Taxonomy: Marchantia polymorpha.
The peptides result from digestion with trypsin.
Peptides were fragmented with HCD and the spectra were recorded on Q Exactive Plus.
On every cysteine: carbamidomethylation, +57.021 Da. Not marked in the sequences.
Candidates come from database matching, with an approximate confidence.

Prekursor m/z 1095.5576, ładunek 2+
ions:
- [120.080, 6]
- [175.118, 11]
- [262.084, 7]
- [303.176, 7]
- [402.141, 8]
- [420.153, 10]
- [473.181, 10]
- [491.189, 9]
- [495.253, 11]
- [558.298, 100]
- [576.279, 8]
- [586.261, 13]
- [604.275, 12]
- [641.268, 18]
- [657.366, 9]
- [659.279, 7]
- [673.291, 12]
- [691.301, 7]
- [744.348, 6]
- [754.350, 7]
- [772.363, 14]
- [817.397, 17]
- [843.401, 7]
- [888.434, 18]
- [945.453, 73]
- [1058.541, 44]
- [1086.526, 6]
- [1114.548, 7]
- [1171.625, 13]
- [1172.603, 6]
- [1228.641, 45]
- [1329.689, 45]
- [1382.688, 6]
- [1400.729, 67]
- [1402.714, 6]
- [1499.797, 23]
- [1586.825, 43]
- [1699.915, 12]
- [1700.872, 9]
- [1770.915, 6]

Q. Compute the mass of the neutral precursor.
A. The m/z less the proton mass (1.00728), all multiplied by 2, is 2189.101 Da.

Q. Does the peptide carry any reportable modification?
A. Nope.

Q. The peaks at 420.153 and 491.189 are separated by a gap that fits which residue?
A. Measured gap 71.036 versus residue mass 71.037: a match to alanine (A).

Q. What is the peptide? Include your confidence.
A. CTGTALSVATGLLGACVPGTGAR (prob. 0.99)

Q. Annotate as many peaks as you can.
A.
y1+: 175.118
y3+: 303.176
y6+: 558.298
y7+: 657.366
y8+: 817.397
y9+: 888.434
y10+: 945.453
y11+: 1058.541
y12+: 1171.625
y13+: 1228.641
y14+: 1329.689
y15+: 1400.729
y16+: 1499.797
y17+: 1586.825
y18+: 1699.915
b2+: 262.084
b4+: 420.153
b5+: 491.189
b6+: 604.275
b7+: 691.301
b4-H2O+: 402.141
b5-H2O+: 473.181
b6-H2O+: 586.261
b7-H2O+: 673.291
b8-H2O+: 772.363
b9-H2O+: 843.401
b12-H2O+: 1114.548
a6+: 576.279

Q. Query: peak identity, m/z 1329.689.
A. The peak at m/z 1329.689 belongs to y14+, i.e. the last 14 residues (TGLLGACVPGTGAR), charge 1+.

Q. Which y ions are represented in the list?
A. y1, y3, y6, y7, y8, y9, y10, y11, y12, y13, y14, y15, y16, y17 and y18.

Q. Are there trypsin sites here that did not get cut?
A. The peptide contains none.